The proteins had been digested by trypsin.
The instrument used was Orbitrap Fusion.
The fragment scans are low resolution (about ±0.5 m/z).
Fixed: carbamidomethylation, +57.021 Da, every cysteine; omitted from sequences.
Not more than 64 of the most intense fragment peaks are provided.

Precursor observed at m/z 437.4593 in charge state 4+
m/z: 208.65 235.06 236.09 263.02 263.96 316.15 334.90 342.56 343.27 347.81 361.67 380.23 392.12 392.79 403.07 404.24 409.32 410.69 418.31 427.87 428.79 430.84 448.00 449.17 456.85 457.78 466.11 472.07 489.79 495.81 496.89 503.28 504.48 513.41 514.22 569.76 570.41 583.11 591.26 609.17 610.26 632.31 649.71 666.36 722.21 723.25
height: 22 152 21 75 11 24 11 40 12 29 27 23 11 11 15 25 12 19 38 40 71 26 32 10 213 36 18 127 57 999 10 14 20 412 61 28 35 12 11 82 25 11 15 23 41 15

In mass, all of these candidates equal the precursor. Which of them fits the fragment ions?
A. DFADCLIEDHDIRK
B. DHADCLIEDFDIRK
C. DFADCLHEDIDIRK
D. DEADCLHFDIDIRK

Option: A; peptide: DFADCLIEDHDIRK. Count the b and y ions that match: 16 for A, 4 for B, 14 for C and 8 for D.

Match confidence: firm
Assigned peaks: {"a2+": 235.06, "b2+": 263.02, "b3-H2O+": 316.15, "b7++": 418.31, "y7++": 456.85, "y11+++": 472.07, "y12+++": 495.81, "y8++": 513.41, "y9++": 569.76, "b5+": 609.17, "b5+ isotope": 610.26, "b11++": 666.36, "b6+": 722.21, "b6+ isotope": 723.25}